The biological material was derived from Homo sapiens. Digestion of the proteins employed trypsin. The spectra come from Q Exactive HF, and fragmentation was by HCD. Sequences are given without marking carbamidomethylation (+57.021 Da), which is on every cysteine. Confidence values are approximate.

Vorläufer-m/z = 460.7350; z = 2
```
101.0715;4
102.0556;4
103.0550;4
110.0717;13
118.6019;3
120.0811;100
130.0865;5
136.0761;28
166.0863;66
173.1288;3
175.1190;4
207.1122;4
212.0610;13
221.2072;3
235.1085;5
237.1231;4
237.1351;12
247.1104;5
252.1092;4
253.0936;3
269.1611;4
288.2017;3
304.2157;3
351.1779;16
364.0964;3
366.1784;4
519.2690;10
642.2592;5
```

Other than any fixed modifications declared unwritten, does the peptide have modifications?
Nope.

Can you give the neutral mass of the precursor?
Using (m/z − 1.00728) × 2, the mass is 919.455 Da.

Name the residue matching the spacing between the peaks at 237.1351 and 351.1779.
Observed 114.0428, residue mass 114.0429, matched to asparagine (N).

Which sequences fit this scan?
VHNVSFAF
ID confidence: good
Other possibilities: none found

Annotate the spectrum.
[(120.0811, "immonium F"), (166.0863, "y1"), (351.1779, "b3"), (110.0717, "immonium H"), (237.1351, "b2"), (519.2690, "b5-H2O"), (235.1085, "int. SF"), (366.1784, "y3-H2O"), (237.1231, "y2"), (252.1092, "int. HN"), (207.1122, "int. SF-CO")]

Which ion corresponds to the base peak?
m/z 120.0811 is due to immonium F, that is, the immonium ion of phenylalanine.

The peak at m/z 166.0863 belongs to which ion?
The peak at m/z 166.0863 comes from y1, that is, the last residue (F), charge 1+.

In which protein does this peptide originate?
Beta-parvin (PARVB, Q9HBI1), residues 316 to 323.